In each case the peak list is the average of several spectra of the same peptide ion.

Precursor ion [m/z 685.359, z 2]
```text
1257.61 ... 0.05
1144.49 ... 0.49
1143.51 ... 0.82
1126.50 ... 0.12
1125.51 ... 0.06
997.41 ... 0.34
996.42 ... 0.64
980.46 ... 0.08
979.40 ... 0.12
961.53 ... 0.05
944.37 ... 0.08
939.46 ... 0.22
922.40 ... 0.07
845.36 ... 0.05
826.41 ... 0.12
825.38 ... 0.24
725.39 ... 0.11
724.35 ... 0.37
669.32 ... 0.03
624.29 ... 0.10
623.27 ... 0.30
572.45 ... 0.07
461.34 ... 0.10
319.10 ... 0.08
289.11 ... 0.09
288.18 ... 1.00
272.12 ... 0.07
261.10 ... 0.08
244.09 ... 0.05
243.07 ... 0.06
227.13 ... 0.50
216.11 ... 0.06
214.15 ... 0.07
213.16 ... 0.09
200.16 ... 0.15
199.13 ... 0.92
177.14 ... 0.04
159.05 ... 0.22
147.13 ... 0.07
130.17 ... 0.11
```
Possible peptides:
1. LIFGNTTYGDLR (low)
2. LLFGNTTYGDLR (low)
Peak labels for the leading candidate:
y2 288.18
y5 623.27
y6 724.35
y7 825.38
y8 939.46
y9 996.42
y10 1143.51
y10++ 572.45
b2 227.13
y8-NH3 922.40
y8-H2O++ 461.34
y9-NH3 979.40
y10-H2O 1125.51
y10-NH3 1126.50
a2 199.13
y5 isotope 624.29
y6 isotope 725.39
y7 isotope 826.41
y9-NH3 isotope 980.46
y9 isotope 997.41
y10 isotope 1144.49

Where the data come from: The material is from Zea mays. The fragmentation method was HCD. Fragment masses are of low resolution, good to about 0.5 m/z.